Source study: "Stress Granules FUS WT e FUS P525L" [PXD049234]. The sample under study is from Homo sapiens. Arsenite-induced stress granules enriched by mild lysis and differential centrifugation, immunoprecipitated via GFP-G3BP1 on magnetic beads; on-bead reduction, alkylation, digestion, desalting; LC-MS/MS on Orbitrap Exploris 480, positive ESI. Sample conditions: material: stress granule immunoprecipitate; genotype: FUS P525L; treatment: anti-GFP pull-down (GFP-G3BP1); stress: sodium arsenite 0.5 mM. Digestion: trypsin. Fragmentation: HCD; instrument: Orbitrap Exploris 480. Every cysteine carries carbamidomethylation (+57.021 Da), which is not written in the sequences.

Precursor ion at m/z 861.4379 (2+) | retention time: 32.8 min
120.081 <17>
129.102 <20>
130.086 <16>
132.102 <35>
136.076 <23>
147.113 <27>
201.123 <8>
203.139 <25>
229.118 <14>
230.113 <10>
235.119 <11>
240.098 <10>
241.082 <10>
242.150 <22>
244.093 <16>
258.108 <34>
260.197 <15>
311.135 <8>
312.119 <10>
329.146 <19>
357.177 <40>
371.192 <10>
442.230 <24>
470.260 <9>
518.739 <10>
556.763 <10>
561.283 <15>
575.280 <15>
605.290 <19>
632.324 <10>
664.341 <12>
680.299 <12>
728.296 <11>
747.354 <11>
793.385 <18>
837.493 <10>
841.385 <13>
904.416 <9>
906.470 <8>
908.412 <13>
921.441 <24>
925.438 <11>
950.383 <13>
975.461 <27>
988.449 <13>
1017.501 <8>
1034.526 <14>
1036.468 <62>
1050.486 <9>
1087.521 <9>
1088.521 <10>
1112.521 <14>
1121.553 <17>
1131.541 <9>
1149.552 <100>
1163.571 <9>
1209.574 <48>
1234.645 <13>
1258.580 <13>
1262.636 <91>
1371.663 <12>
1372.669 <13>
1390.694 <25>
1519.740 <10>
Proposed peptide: IDQLEGDHQLIQEAL, 98%
Mods: none
Chemical formula: C74H120N20O27
Error: -1.1 ppm
Bond coverage: 10 of 14
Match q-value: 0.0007
Source protein: Alpha-actinin-1 (ACTN1, P12814)
Position in protein: 685-699
Taxon: Homo sapiens
Cleavage: one end was not made by the enzyme
Ions assigned: b10 (1149.55), b11 (1262.64), b9 (1036.47), b3 (357.18), y1 (132.10), int(QE) (258.11), y2 (203.14), b12 (1390.69), y4-H2O (442.23), int(QL) (242.15), int(QEA) (329.15), a10 (1121.55), int(DQ) (244.09), b10²⁺ (575.28), b2 (229.12), a11 (1234.65), b8 (908.41), b9²⁺ (518.74), int(QE-CO) (230.11), b13 (1519.74), int(QLE) (371.19), int(QE-H2O) (240.10), b10-H2O (1131.54), b4 (470.26), a2 (201.12), int(QEA-H2O) (311.14)